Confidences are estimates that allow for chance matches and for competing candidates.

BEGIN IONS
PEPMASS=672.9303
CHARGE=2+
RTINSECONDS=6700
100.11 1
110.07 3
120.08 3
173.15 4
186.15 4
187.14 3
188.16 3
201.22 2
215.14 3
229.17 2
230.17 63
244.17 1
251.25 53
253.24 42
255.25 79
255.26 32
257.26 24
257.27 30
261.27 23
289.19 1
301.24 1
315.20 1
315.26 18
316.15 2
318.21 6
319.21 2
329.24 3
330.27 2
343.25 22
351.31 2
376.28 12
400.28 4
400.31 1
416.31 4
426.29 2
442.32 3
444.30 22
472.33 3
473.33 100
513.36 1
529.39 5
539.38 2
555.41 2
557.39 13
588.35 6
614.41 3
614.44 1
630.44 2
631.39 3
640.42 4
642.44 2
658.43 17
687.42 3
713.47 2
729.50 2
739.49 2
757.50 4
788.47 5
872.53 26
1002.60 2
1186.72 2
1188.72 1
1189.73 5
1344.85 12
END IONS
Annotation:
mz,ion
376.28,y1 +K[+229.1629]
473.33,y2 +P
588.35,y3 +D
687.42,y4 +V
788.47,y5 +T
1002.60,y7 +TI
343.25,b1 +[+229.1629]-L
444.30,b2 +T
557.39,b3 +I
658.43,b4 +T
757.50,b5 +V
872.53,b6 +D
426.29,b2-H2O
539.38,b3-H2O
640.42,b4-H2O
739.49,b5-H2O
315.26,a1
416.31,a2
529.39,a3
630.44,a4
729.50,a5
1344.85,p
316.15,internal TVD
230.17,tag ion
Leading candidate: [+229.1629]-LTITVDPK[+229.1629]
How sure: near certain, 99%
Modified residues: a TMT 6/10/11-plex tag on the N-terminus and a TMT 6/10/11-plex tag on K8
Chemical formula: C56[13C]8H111N11[15N]2O17
Calculated monoisotopic mass: 1343.8430 Da
Matched intensity: 49%
Cleavages seen: 7 of 7
Measured neutral mass: 1343.846 Da
Stretches of unproven order: none

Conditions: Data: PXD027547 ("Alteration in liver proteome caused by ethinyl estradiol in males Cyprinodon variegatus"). This one is from Cyprinodon variegatus. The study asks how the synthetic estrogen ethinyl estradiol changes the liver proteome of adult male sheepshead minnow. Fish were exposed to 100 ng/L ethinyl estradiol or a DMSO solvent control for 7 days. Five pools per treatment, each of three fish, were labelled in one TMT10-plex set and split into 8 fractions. Conditions of this sample: run type: fraction series; material: liver; sex: male; TMT mix: 5 ethinyl estradiol 100 ng/L pools and 5 solvent control (DMSO) pools; time: 7 days exposure. The digestion used trypsin. The experiment used LTQ Orbitrap Elite as its mass spectrometer.